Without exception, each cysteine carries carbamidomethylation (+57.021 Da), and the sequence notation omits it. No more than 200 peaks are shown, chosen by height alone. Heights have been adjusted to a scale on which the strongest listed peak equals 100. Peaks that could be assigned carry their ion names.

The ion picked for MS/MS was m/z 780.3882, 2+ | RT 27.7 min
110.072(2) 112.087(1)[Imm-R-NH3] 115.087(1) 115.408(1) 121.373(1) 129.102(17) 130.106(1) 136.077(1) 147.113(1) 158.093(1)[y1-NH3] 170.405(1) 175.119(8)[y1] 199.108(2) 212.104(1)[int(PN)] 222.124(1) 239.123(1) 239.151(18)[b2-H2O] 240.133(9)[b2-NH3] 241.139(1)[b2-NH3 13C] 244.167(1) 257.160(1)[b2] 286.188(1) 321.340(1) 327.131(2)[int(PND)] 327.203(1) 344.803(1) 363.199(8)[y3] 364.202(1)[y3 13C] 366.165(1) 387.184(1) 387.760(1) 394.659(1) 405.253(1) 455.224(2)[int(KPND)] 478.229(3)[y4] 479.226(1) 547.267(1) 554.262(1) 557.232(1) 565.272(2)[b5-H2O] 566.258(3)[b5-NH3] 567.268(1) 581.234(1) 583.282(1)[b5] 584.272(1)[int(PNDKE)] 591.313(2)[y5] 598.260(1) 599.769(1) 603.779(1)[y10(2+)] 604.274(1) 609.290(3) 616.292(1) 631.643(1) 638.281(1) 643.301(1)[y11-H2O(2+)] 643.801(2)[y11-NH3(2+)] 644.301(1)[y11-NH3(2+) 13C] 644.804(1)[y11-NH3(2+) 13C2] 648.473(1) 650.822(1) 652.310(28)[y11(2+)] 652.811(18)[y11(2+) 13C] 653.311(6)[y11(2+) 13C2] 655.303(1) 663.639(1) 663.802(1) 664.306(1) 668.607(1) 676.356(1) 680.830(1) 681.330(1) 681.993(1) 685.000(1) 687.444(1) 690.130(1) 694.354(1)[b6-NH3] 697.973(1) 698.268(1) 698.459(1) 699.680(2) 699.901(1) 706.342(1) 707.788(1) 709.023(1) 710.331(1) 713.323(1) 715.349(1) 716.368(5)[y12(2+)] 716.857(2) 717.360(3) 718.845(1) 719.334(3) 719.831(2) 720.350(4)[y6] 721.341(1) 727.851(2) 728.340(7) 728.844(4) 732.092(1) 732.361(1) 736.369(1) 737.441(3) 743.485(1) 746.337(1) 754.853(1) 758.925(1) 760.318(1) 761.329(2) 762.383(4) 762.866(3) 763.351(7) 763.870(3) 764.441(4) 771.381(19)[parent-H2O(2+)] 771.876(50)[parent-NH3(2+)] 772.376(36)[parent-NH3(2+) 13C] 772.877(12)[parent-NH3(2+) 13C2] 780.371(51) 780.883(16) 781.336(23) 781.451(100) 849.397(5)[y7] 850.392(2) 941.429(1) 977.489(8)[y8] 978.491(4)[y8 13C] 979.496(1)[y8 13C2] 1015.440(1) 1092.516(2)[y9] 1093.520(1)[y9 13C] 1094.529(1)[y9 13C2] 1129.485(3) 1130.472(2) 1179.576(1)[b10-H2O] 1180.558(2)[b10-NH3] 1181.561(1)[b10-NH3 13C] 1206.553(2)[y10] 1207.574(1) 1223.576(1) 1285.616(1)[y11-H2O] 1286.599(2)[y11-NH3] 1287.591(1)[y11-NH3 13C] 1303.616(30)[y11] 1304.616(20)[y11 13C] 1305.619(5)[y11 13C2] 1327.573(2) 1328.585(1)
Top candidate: QKPNDKEEIDTSR
Confidence in the match: near certain
Modified residues: none
Chemical formula: C63H106N20O26
Precursor error: +2.0 ppm
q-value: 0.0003
Protein's organism: Homo sapiens
Neutral mass: 1558.762 Da
Residues the ladder does not order: T11-S12

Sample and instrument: Source organism: Homo sapiens. Experimental condition: material: anti-Flag immunoprecipitate from whole-cell lysate; extract: Flag affinity pull-down, SDS-PAGE gel bands. The digest was prepared with trypsin. Recorded with HCD fragmentation (instrument: Q Exactive HF).